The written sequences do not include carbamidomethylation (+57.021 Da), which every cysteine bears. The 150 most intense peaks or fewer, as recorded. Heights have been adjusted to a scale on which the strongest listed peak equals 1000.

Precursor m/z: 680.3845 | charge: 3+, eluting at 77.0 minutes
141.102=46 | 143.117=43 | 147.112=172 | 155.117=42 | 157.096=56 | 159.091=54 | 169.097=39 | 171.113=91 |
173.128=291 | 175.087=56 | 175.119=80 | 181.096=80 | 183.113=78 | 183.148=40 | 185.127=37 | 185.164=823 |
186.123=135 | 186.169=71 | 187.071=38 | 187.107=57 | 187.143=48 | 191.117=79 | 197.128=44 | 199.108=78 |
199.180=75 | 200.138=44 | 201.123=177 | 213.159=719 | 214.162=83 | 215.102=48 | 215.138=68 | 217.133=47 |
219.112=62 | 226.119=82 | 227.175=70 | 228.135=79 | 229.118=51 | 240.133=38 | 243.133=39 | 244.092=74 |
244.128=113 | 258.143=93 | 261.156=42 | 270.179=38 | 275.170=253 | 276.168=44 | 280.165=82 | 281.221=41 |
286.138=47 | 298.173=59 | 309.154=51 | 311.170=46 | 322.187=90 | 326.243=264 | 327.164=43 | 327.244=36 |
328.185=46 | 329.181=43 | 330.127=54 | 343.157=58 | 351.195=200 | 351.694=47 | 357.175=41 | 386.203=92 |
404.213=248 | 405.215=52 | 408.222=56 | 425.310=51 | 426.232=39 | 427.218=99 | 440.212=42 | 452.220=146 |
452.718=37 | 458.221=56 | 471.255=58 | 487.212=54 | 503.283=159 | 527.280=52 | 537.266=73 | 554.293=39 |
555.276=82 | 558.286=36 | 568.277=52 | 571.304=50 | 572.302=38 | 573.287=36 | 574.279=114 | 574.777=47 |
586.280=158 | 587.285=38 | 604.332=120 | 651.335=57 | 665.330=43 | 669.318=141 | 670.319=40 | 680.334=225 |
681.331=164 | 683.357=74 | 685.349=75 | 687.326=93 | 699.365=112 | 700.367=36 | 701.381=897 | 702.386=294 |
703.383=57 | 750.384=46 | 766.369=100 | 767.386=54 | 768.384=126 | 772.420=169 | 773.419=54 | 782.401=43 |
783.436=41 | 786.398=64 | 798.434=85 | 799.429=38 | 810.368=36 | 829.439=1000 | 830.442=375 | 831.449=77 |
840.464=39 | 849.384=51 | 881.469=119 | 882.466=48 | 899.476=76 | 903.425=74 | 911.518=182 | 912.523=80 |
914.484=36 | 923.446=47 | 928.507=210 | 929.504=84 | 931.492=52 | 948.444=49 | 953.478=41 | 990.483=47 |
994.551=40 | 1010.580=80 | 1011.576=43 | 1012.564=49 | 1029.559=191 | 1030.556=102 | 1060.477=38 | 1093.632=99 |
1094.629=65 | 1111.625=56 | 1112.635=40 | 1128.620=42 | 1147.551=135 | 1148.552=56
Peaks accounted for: 147.112 = y(1) +K, 275.170 = y(3) +GA, 404.213 = y(4) +E, 503.283 = y(5) +V, 604.332 = y(6) +T, 701.381 = y(7) +P, 351.195 = y(7)^2+, 772.420 = y(8) +A, 829.439 = y(9) +G, 928.507 = y(10) +V, 1029.559 = y(11) +T, 1128.620 = y(12) +V, 213.159 = b(2) +VL, 326.243 = b(3) +L, 425.310 = b(4) +V, 911.518 = b(9), 1010.580 = b(10) +V, 1111.625 = b(11) +T, 200.138 = y(2)-H2O, 201.123 = y(2)-NH3, 258.143 = y(3)-NH3, 386.203 = y(4)-H2O, 1093.632 = b(11)-H2O, 185.164 = a(2), 141.102 = internal-AP-CO, 143.117 = internal-AV-CO, 157.096 = internal-VG, 169.097 = internal-AP, 171.113 = internal-AV, 181.096 = internal-PT-H2O, 187.071 = internal-EG, 187.107 = internal-VD-CO, 199.108 = internal-PT, 199.180 = internal-LL-CO, 215.102 = internal-VD, 226.119 = internal-GAP, 227.175 = internal-LL, 228.135 = internal-GAV, 229.118 = internal-VE, 244.092 = internal-DGA, 244.128 = internal-DK, 280.165 = internal-PTV-H2O, 286.138 = internal-VEG, 298.173 = internal-PTV, 327.164 = internal-GAPT, 328.185 = internal-LVD, 329.181 = internal-GAVT, 343.157 = internal-DGAV, 357.175 = internal-VEGA, 427.218 = internal-PTVE, 458.221 = internal-VDKD, 555.276 = internal-PTVEGA, 186.169 = a(2) iso1, 214.162 = b(2) iso1, 327.244 = b(3) iso1, 351.694 = y(7)^2+ iso1, 405.215 = y(4) iso1, 702.386 = y(7) iso1, 703.383 = y(7) iso2, 773.419 = y(8) iso1, 830.442 = y(9) iso1, 831.449 = y(9) iso2, 912.523 = b(9) iso1, 929.504 = y(10) iso1, 1011.576 = b(10) iso1, 1030.556 = y(11) iso1, 1094.629 = b(11)-H2O iso1, 1112.635 = b(11) iso1
Top hit: VLLVDKDGAVTVGAPTVEGAK, firm
Monoisotopic mass: 2038.1310 Da; Precursor error: +0.3 ppm; Stretches of unproven order: V1-L2, D5-A9, G19-A20

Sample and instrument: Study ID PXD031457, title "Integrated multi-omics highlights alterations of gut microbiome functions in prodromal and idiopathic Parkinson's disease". Sample details: organism: human gut metagenome; material: feces. Digested with trypsin. Mass spectrometer: Q Exactive HF.